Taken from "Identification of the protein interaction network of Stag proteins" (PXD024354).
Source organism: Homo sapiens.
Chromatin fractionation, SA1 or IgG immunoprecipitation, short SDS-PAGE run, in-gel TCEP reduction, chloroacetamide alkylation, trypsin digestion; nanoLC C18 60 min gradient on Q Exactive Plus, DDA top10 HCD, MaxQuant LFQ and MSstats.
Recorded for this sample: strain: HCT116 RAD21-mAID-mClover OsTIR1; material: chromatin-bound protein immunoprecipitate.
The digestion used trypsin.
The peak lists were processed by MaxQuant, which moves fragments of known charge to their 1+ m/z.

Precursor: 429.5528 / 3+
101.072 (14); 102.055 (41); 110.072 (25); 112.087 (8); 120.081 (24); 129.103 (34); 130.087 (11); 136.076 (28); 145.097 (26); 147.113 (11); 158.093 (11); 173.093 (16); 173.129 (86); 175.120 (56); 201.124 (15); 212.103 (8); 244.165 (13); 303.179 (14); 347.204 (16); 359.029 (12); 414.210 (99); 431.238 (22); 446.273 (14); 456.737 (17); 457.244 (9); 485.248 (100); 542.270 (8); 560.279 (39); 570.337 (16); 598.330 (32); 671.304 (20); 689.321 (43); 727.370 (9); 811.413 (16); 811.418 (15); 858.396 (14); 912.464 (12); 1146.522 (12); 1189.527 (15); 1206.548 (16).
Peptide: RAADALEEQQR
How sure: 0.99
Modifications: none
Formula: C51H87N19O20
Calculated monoisotopic mass: 1285.6375 Da
Precursor mass error: -0.7 ppm
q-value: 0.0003
Source protein: Nuclear mitotic apparatus protein 1 (NUMA1, Q14980)
Position in protein: 724-734
Species: Homo sapiens
Precursor neutral mass: 1285.637 Da
Order taken from the database: R1-D4
Fragment assignments: {"101.072": "imm Q", "102.055": "imm E", "112.087": "imm R-NH3", "158.093": "y1-NH3+", "175.120": "y1+", "303.179": "y2+", "414.210": "b4+", "431.238": "y3+", "485.248": "b5+", "542.270": "y4-H2O+", "560.279": "y4+", "570.337": "a6+", "598.330": "b6+", "671.304": "y5-H2O+", "689.321": "y5+", "727.370": "b7+"}